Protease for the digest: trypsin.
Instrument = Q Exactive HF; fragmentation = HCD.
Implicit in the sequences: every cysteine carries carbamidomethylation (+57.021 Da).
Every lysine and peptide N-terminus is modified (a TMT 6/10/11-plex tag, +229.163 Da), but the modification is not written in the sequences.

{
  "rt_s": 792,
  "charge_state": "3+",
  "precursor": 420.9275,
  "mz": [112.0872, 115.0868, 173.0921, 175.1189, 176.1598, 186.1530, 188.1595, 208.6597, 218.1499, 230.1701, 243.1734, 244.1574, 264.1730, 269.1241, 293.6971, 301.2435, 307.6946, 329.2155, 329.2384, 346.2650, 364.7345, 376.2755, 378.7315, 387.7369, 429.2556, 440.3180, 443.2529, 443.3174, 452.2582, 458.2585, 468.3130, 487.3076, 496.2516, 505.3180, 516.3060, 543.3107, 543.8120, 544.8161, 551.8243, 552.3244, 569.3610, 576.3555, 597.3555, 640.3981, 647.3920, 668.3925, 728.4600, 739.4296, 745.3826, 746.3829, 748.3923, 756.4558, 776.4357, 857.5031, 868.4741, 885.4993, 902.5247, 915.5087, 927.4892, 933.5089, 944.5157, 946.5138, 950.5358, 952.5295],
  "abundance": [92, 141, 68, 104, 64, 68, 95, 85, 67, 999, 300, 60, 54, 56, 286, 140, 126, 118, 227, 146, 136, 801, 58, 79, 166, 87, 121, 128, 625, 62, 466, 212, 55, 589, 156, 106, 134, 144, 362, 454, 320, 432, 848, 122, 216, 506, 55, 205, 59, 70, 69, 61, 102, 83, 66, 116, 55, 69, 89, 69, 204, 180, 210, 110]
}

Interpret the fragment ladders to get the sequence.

Neutral mass 1259.761 Da (precursor m/z 420.9275, 3+).

The y series goes from the C-terminus, and its starting value is water plus a proton (19.018):
y1 376.2755: +357.2577 = K(+229.16)
y2 505.3180: +129.0425 = E
y3 576.3555: +71.0375 = A
y4 647.3920: +71.0365 = A
y5 776.4357: +129.0437 = E
Between the last y ion and the whole peptide (MH+): 484.33 = a gap that may be R + V, after taking off the terminal +229.16 (this step gives no order)

b-ion ladder, read starting at the N-terminus, from a single proton (1.007):
b1 329.2384: +328.2311 = V with the terminal +229.16
b 756.4558: +427.2174 = an unresolved gap
b 885.4993: +129.0435 = E
The last b ion falls 357.26 short of MH+ minus water, which corresponds to K(+229.16)

Between the cleavages of b 329.2384 and y 776.4357, by the precursor mass: 156.10 = R

Answer: the peptide is VREAAEK, with calculated mass 1259.760 Da.

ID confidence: confident, 99%
Peak identities: 376.2755 = y1; 505.3180 = y2; 576.3555 = y3; 647.3920 = y4; 776.4357 = y5; 329.2384 = b1; 243.1734 = b2++; 307.6946 = b3++; 756.4558 = b5; 378.7315 = b5++; 885.4993 = b6; 443.2529 = b6++; 487.3076 = y2-H2O; 244.1574 = y2-H2O++; 915.5087 = y6-NH3; 458.2585 = y6-NH3++; 468.3130 = b2-NH3; 597.3555 = b3-NH3; 668.3925 = b4-NH3; 739.4296 = b5-NH3; 868.4741 = b6-NH3; 301.2435 = a1; 728.4600 = a5; 857.5031 = a6; 112.0872 = Imm-R-NH3; 230.1701 = intact tag